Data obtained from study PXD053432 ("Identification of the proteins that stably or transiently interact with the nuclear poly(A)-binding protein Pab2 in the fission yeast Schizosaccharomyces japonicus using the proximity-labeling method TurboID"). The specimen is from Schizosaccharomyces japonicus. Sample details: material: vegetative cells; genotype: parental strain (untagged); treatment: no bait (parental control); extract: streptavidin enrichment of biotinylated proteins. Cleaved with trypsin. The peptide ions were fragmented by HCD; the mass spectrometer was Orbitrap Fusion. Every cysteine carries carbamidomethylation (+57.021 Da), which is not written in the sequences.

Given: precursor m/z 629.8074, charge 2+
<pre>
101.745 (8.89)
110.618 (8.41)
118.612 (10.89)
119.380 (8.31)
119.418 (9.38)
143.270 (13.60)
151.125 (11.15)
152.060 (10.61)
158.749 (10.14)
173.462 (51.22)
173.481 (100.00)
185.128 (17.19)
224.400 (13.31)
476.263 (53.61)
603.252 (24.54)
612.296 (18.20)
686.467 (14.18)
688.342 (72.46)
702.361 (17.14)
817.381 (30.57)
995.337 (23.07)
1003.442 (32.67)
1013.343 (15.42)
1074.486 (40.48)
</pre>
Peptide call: ALAGEEPDPFGR
Posterior probability: 90%
Elemental formula: C55H83N15O19
Error: +1.0 ppm
Explained intensity: 40%
Backbone bonds with an ion: 5 of 11
Protein match: fumarate reductase (NADH) (osm1, B6JXR0)
Precursor neutral mass: 1257.600 Da
Matched peaks:
- 476.263: y4
- 688.342: y6
- 817.381: y7
- 1003.442: y9
- 1074.486: y10
- 185.128: b2